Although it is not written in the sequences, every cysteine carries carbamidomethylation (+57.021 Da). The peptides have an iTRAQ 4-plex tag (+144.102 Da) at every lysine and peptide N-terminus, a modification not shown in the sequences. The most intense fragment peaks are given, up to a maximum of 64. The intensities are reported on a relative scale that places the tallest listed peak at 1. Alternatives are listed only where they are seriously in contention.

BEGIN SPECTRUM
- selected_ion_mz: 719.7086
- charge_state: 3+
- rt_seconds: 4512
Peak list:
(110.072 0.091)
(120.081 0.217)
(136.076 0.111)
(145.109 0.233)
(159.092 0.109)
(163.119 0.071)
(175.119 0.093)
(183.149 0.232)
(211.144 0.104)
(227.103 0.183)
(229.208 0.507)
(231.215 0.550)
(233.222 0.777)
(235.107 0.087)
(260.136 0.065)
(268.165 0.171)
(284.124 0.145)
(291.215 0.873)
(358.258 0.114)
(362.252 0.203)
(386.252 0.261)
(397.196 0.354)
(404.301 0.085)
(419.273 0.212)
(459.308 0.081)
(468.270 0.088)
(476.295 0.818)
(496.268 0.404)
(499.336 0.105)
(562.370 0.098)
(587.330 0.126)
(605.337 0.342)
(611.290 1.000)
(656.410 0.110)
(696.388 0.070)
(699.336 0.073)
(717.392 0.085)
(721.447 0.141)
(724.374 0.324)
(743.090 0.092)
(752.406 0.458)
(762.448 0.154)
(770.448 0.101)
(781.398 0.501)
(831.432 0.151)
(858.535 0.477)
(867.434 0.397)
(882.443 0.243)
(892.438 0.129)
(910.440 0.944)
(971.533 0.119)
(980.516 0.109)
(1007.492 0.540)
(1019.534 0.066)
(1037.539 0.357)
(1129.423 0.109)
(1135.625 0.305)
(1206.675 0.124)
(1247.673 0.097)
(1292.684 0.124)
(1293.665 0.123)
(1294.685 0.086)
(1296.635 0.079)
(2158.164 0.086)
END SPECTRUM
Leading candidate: DHVDLGEPLGLDFEGGAK (high)
Chemical formula: C90[13C]6H149N23[15N]2O31
Theoretical neutral mass: 2156.0993 Da
Matched intensity: 64%
Backbone bonds with an ion: 17 of 17
Source protein: Serine--tRNA ligase (serS, Q5F752)
Position in protein: 140-157
Order not shown by the fragments: none
Labelled peaks:
110.072: immonium H
120.081: immonium F
145.109: intact tag
183.149: internal-PL-CO
211.144: internal-PL
227.103: internal-EP
260.136: b1
268.165: internal-PLG
284.124: internal-GEP
291.215: y1
362.252: y2
397.196: b2
419.273: y3
468.270: a3
476.295: y4
496.268: b3
587.330: y5-H2O
605.337: y5
611.290: b4
724.374: b5
752.406: y6
781.398: b6
831.432: y15++
867.434: y7
882.443: a7
910.440: b7
980.516: y8
1007.492: b8
1019.534: y9-H2O
1037.539: y9
1247.673: y11

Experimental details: Organism(s): Neisseria gonorrhoeae. Experimental condition: material: cells; medium: GC agar; time: 20 h growth; extract: whole-cell lysate, tryptic peptides; itraq channels: reference strain ATCC 49226 (114) and three cephalosporin-resistant clinical isolates (115, 116, 117). Digestion was done with trypsin. Mass spectrometer used: Q Exactive.